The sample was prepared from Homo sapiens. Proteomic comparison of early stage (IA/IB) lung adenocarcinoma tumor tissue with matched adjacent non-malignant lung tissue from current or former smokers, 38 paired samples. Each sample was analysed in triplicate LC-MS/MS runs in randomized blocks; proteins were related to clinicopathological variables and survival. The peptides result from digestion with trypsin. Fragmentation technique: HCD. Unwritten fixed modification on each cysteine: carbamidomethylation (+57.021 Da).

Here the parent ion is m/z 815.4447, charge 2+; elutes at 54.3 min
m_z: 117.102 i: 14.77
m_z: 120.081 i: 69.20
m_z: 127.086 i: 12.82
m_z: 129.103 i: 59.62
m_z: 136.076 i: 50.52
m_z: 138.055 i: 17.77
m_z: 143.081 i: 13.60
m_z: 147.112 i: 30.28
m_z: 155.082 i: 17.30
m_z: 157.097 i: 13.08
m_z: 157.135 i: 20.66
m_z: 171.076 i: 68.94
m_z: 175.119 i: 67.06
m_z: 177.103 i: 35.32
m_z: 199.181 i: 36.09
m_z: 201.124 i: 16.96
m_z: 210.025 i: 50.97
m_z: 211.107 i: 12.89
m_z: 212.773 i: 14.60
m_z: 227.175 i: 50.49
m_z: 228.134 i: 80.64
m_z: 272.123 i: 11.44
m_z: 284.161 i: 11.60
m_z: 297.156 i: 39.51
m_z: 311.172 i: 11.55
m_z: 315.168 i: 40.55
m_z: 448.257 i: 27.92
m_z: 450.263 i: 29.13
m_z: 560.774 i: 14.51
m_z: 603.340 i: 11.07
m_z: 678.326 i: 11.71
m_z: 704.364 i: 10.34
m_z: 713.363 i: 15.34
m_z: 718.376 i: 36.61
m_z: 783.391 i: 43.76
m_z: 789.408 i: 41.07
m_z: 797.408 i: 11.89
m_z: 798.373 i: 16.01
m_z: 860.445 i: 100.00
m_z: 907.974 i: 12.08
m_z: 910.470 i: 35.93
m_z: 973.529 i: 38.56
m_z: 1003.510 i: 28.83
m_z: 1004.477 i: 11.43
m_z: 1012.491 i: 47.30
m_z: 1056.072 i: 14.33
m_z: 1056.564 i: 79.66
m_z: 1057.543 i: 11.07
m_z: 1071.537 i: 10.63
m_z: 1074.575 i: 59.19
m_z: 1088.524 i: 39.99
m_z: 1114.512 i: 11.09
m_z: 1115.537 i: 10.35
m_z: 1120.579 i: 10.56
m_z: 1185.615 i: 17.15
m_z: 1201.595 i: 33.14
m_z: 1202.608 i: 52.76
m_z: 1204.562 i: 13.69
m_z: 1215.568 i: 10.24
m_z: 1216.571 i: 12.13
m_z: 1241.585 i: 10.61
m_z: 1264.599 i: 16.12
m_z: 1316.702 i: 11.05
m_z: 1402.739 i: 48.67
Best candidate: VQSLQTLAAN(+0.98)NSALAK - probable, 85% or VQSLQTLAANN(+0.98)SALAK - outside chance, 15%
The doubt is over which residue is modified.
Modified residues: deamidation on N10 | Chemical formula: C69H120N20O25 | Calculated mass: 1628.8733 Da | Explained intensity: 38% | Backbone bonds with an ion: 9 of 15 | Measured neutral mass: 1628.875 Da | Residues the ladder does not order: V1-Q2, L4-Q5, N11-A15
Fragment ions (top candidate): y9 (860.445), b2 (228.134), y11-H2O (1056.564), y1-H2O (129.103), y11 (1074.575), y14 (1402.739), y8 (789.408), b3 (315.168), b3-H2O (297.156), y10 (973.529), y7 (718.376), y1 (147.112), y12-NH3 (1185.615), y2-NH3 (201.124), b2-NH3 (211.107), y6 (603.340), y11-NH3 (1057.543)